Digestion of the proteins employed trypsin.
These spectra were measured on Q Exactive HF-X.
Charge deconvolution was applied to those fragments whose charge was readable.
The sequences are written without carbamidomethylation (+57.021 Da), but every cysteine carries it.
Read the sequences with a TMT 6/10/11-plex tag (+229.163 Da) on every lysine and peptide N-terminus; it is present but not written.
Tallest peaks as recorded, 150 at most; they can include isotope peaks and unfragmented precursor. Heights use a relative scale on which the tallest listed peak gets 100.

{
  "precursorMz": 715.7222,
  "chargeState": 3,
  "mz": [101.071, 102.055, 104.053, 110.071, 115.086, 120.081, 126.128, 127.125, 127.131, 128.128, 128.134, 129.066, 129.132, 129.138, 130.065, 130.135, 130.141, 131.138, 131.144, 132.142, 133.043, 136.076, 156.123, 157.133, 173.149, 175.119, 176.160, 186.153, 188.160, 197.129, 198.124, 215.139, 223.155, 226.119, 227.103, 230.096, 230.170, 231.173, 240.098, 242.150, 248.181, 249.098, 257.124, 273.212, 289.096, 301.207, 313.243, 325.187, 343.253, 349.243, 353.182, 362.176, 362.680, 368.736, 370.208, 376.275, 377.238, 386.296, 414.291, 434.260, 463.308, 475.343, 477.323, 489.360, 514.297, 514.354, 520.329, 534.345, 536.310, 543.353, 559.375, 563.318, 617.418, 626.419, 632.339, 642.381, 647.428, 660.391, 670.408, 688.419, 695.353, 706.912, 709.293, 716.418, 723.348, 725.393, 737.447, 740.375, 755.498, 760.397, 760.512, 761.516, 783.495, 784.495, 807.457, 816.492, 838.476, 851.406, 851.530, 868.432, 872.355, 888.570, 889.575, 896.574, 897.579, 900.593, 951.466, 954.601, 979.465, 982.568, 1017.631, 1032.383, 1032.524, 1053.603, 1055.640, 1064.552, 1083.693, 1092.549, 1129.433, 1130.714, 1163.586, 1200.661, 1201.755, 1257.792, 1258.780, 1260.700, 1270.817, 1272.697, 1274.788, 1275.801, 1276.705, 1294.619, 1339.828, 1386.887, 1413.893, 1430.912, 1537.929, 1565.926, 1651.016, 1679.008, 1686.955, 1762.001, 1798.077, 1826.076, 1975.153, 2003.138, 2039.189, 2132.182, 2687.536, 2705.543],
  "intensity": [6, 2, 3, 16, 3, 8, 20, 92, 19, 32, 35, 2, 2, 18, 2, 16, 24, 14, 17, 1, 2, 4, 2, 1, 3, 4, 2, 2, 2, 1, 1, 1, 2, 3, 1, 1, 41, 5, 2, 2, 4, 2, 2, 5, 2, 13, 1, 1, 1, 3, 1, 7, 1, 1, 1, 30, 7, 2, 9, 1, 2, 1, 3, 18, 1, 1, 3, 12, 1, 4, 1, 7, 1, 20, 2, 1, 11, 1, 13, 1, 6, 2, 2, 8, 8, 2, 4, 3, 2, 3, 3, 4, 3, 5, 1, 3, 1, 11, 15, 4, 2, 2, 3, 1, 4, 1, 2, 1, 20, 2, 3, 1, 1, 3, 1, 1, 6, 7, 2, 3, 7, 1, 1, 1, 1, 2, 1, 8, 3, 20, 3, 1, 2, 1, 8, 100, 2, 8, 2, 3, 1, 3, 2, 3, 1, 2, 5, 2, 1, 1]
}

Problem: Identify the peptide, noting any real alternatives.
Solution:
1. FWCQQLAMPQHIK: confident, 99%

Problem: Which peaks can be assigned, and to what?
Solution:
imm(Q) 101.07
imm(M) 104.05
imm(H) 110.07
imm(F) 120.08
reporter 126.13
reporter 127.13
reporter 127.13
reporter 128.13
reporter 128.13
reporter 129.13
reporter 129.14
reporter 130.14
reporter 130.14
reporter 131.14
reporter 131.14
reporter isotope 132.14
imm(C(cam)) 133.04
tag ion 230.17
tag ion isotope 231.17
a1 349.24
internal-QQL 370.21
y1 376.28
b1 377.24
y2 489.36
b2 563.32
y3 626.42
a3 695.35
b3 723.35
y4-NH3 737.45
b4 851.41
y5 851.53
a5 951.47
b5 979.47
y6 982.57
y7 1053.60
a6 1064.55
b6 1092.55
b7 1163.59
b8 1294.62

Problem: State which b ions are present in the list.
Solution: b1, b2, b3, b4, b5, b6, b7 and b8.

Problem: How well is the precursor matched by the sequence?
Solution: Using the theoretical m/z of 715.7216, one obtains an error of +0.9 ppm.